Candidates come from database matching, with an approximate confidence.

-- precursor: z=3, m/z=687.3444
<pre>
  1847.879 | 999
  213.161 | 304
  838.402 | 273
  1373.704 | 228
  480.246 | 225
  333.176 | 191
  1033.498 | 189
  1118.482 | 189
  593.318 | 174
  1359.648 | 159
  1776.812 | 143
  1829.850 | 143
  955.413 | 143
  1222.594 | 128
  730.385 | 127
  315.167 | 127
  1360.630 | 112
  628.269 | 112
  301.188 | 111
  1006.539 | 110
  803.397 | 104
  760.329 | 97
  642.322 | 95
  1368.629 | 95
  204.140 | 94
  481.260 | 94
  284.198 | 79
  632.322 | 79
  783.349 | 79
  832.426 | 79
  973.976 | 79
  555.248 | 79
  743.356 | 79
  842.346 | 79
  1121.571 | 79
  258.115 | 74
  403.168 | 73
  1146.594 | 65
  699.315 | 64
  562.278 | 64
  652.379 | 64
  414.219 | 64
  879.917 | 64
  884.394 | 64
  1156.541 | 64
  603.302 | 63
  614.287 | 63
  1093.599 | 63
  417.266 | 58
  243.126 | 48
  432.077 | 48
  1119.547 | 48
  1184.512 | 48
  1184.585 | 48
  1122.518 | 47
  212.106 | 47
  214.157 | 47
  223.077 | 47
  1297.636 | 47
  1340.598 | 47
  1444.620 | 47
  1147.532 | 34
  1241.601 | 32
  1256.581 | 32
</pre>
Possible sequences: {"IVATGVC(+57.02)HTDLYHLFEGK": "very strong, 99%"}
Elemental formula: C93H142N24O27S; Theoretical neutral mass: 2059.0197 Da; Mass error: -4.0 ppm; Source protein: S-(hydroxymethyl)glutathione dehydrogenase (LOC110497793, A0A8C7VV28); Position in protein: 59-76; Observed mass: 2059.011 Da; Stretches of unproven order: G5-C7, L11-Y12, E16-K18
Marked peaks: 213.161 = b2, 284.198 = b3, 315.167 = y3-H2O, 333.176 = y3, 480.246 = y4, 593.318 = y5, 603.302 = y10-NH3^2, 730.385 = y6, 838.402 = y14^2, 879.917 = y15-H2O^2, 973.976 = y17^2, 1006.539 = y8, 1121.571 = y9, 1222.594 = y10, 1359.648 = y11, 1776.812 = y15, 1829.850 = y16-H2O, 1847.879 = y16

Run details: The sample derives from Oncorhynchus mykiss. Experimental condition: material: posterior intestinal mucosa; treatment: Yersinia ruckeri biotype 1 (CSF007-82) bath exposure; time: 3 days post exposure; extract: FASP tryptic digest. Digestion protease: trypsin. Instrument | TripleTOF 5600.